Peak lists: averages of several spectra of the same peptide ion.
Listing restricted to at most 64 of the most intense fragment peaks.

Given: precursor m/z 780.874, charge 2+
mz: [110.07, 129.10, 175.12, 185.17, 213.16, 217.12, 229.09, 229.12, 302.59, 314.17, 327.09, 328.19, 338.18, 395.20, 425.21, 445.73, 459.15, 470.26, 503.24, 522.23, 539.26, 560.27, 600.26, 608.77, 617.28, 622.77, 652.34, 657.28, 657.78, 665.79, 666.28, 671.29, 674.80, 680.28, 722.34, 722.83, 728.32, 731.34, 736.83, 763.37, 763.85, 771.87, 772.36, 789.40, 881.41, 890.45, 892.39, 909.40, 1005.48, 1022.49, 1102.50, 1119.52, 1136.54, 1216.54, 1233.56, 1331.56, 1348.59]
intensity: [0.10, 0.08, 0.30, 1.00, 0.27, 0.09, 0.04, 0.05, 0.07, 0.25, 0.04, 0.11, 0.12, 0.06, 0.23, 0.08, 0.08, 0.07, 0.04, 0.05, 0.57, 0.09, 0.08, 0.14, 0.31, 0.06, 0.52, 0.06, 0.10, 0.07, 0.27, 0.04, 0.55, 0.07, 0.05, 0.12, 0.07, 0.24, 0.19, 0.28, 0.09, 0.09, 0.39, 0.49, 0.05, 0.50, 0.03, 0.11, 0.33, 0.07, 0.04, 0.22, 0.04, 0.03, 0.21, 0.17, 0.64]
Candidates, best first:
#1 VIDNNDTHLNSYR 99%
Chemical formula: C65H101N21O24; Monoisotopic mass: 1559.7328 Da; Intensity explained: 81%; Bonds covered: 12 of 12; Residues the ladder does not order: none
Explained peaks:
ion	m/z
a_2	185.17
y_11	1348.59
y_4	539.26
y_11(2+)	674.80
y_5	652.34
y_7	890.45
y_6	789.40
y_8	1005.48
y_10(2+)	617.28
y_1	175.12
y_11-17(2+)	666.28
b_2	213.16
y_12(2+)	731.34
y_3	425.21
y_9	1119.52
y_10	1233.56
y_11-17	1331.56
y_10-17(2+)	608.77
y_2	338.18
y_12-17(2+)	722.83
b_3	328.19
b_8	909.40
Imm-H	110.07
y_9(2+)	560.27
prec-18(2+)	771.87
internal DNND	459.15
y_7(2+)	445.73
b_9	1022.49
y_11-18(2+)	665.79
y_6(2+)	395.20
y_12-18(2+)	722.34
y_4-17	522.23
internal ID	229.12
a_8	881.41
y_8(2+)	503.24
internal NN	229.09
y_9-17	1102.50
b_10	1136.54
b_8-17	892.39
y_10-17	1216.54

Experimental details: In terms of species, the sample is from Escherichia coli. Dissociation method: HCD.